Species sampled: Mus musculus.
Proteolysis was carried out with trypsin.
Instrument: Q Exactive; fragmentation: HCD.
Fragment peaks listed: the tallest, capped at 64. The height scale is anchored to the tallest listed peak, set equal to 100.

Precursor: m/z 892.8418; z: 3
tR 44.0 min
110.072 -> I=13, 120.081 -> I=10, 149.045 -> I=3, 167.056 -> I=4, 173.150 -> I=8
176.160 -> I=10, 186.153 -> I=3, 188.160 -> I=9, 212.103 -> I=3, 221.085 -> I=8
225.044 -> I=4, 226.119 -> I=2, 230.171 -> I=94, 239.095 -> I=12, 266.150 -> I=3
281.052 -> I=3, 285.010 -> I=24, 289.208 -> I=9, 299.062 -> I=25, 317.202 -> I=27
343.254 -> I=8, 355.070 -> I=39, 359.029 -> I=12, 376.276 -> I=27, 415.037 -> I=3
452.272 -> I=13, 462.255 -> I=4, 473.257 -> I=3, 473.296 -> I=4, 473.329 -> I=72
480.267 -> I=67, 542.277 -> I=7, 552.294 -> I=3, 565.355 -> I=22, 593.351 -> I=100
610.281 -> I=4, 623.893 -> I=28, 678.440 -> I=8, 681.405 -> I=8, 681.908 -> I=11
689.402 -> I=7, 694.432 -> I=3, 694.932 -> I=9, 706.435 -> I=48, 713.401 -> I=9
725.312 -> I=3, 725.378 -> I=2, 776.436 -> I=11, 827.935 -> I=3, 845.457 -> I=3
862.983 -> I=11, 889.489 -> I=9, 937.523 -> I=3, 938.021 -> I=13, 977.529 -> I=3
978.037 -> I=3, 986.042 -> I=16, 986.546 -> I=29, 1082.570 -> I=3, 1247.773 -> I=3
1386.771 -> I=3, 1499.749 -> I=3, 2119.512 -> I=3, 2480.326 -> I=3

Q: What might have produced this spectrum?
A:
* (+229.16)-SYLLPPAQTDDK(+229.16)ISSEPK(+229.16): 0.99

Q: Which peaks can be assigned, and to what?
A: 593.351 is b3; 230.171 is tag ion; 473.329 is y2; 480.267 is b2; 706.435 is b4; 986.546 is y14^2 isotope; 623.893 is y7^2; 317.202 is b1; 376.276 is y1; 565.355 is a3; 986.042 is y14^2; 452.272 is a2; 681.908 is y8^2 isotope; 776.436 is y5; 289.208 is a1; 678.440 is a4; 681.405 is y8^2; 689.402 is y4; 610.281 is int. PPAQTD; 473.296 is int. DK(+229.16); 462.255 is b2-H2O; 978.037 is y14-NH3^2 isotope; 266.150 is int. PPA; 937.523 is y13^2; 977.529 is y14-NH3^2

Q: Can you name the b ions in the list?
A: b1, b2, b3 and b4.

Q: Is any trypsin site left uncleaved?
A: The count is 1, after K12.